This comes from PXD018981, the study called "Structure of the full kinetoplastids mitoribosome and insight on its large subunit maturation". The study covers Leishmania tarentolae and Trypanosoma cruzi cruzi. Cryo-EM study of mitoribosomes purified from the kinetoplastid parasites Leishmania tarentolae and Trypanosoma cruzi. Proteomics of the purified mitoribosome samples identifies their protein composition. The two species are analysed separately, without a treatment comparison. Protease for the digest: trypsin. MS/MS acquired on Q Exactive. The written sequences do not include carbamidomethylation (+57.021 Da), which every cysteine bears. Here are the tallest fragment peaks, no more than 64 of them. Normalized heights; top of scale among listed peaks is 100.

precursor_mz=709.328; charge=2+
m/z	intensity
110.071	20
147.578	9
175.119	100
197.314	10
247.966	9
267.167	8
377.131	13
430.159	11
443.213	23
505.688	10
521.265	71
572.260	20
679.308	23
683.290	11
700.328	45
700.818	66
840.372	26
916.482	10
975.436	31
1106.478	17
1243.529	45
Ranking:
1. SSSDAIREEMHR | high
Modifications: none
Calculated mass: 1416.6416 Da
Backbone bonds with an ion: 5 of 11
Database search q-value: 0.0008
Ions assigned: 110.07 [immonium H]; 175.12 [y1]; 377.13 [b4]; 430.16 [b5-H2O]; 443.21 [y3]; 521.27 [y8^2]; 572.26 [y4]; 683.29 [y5-H2O]; 700.33 [precursor-H2O^2]; 700.82 [precursor-NH3^2]; 840.37 [y6-NH3]; 975.44 [b9]; 1106.48 [b10]; 1243.53 [b11]